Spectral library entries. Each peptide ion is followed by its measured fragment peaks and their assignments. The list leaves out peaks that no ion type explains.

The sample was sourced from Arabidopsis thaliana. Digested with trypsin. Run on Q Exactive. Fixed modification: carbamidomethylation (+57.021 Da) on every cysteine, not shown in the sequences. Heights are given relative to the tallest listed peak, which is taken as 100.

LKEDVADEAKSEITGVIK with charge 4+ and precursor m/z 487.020
371.233 11.8 b3, 401.169 9.8 internal DVAD, 472.243 13.4 internal KEDV, 517.329 60.6 y5, 523.315 30.8 y10(2+), 578.840 32.3 y11-H2O(2+), 585.331 48.2 b5, 587.841 21.4 y11(2+)
611.332 5.5 y17(3+), 630.424 14.1 y6, 636.343 14.0 y12-H2O(2+), 645.354 97.2 y12(2+), 649.315 8.6 b12-H2O(2+), 658.319 32.4 b12(2+), 671.877 5.8 y13-H2O(2+), 680.878 40.7 y13(2+)
759.469 15.6 y7, 771.389 13.6 b7, 828.485 11.0 y8-H2O, 846.495 100.0 y8, 900.437 6.7 b8, 971.474 10.3 b9, 974.594 19.0 y9, 1045.632 10.6 y10
Conf.: 0.99

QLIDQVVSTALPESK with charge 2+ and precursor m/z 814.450
460.239 100.0 y4, 573.330 10.4 y5, 581.296 9.5 b5-NH3, 644.370 6.8 y6, 680.362 15.4 b6-NH3, 745.418 11.9 y7, 805.443 38.6 prec-H2O(2+), 832.442 50.5 y8
931.510 55.9 y9, 1030.585 28.7 y10, 1273.667 53.0 y12, 1386.762 38.5 y13
Conf.: 0.99

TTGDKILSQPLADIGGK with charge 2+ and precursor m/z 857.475
485.241 3.4 b5-H2O, 489.266 14.0 y5, 560.312 14.4 y6, 588.341 5.1 a6, 598.322 15.9 b6-H2O, 616.333 34.3 b6, 670.403 12.3 y13(2+), 673.393 1.6 y7
701.420 2.2 a7, 711.405 2.5 b7-H2O, 729.423 23.7 b7, 752.440 3.1 y8-H2O, 756.423 8.3 y15(2+), 770.443 65.0 y8, 797.943 3.8 y16-H2O(2+), 806.957 4.6 y16(2+)
816.452 8.7 b8, 848.463 15.5 prec-H2O(2+), 881.478 13.9 y9-NH3, 898.506 9.3 y9, 926.495 8.3 b9-H2O, 944.509 28.3 b9, 967.533 2.5 y10-H2O, 985.536 68.6 y10
1098.620 100.0 y11, 1154.639 3.5 b11, 1193.677 4.0 y12-H2O, 1211.703 43.7 y12, 1225.684 4.9 b12, 1340.709 26.8 b13, 1453.795 8.6 b14, 1510.826 9.4 b15
Conf.: 0.99